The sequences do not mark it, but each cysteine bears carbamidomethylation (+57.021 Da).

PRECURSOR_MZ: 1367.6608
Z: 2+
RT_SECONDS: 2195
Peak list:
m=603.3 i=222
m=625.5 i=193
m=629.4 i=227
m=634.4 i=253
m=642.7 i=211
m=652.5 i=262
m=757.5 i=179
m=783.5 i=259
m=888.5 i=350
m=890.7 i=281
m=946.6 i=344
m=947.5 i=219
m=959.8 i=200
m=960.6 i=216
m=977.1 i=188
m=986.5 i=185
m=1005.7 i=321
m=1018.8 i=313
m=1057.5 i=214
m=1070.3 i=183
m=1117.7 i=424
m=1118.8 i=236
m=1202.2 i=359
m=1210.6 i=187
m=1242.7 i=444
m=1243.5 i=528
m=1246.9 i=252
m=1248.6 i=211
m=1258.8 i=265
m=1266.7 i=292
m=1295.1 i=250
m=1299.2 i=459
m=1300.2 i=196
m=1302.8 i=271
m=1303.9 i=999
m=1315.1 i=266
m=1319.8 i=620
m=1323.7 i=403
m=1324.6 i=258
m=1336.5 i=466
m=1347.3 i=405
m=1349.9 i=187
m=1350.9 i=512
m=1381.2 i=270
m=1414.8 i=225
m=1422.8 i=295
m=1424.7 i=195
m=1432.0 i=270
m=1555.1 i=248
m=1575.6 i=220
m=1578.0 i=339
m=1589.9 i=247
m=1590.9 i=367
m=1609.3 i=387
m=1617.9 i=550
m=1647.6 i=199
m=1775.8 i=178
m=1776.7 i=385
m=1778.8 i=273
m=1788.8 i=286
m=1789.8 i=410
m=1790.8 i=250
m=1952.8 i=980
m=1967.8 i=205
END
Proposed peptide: HIDCASVYGNETEIGEALKESVGAGK
Estimated confidence: fairly confident, 90%
Modifications: only the fixed ones; Elemental formula: C115H184N32O43S; Calculated monoisotopic mass: 2733.2916 Da; Error: +5.7 ppm; Matched intensity: 28%; Backbone bonds with an ion: 11 of 25; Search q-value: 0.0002; Protein: Aldo-keto reductase family 1 member A1 (Akr1a1, P51635); Location: 43-68; Measured neutral mass: 2733.307 Da; Order taken from the database: D3-V7, G9-N10, E11-T12, G15-E16, L18-V22, G23-K26
Fragment ions: 1617.9 is y16; 1299.2 is y25^2+; 1242.7 is y24^2+; 1117.7 is b10; 1347.3 is b12; 1202.2 is b22^2+; 888.5 is y9; 946.6 is b8; 1788.8 is y18; 1258.8 is y13; 783.5 is b7; 1589.9 is b14; 1118.8 is b10 M+1; 629.4 is y7-H2O; 947.5 is b8 M+1; 959.8 is y10; 757.5 is y8-H2O; 1775.8 is b16

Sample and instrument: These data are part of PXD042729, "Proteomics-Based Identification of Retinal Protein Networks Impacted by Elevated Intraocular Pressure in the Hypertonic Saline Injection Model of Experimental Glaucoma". The sample was sourced from Rattus norvegicus. The sample: strain: Brown Norway; material: retina. The enzyme used for digestion was trypsin. Mass spectrometer: LTQ Orbitrap Velos. Fragment m/z values are accurate only to about 0.5.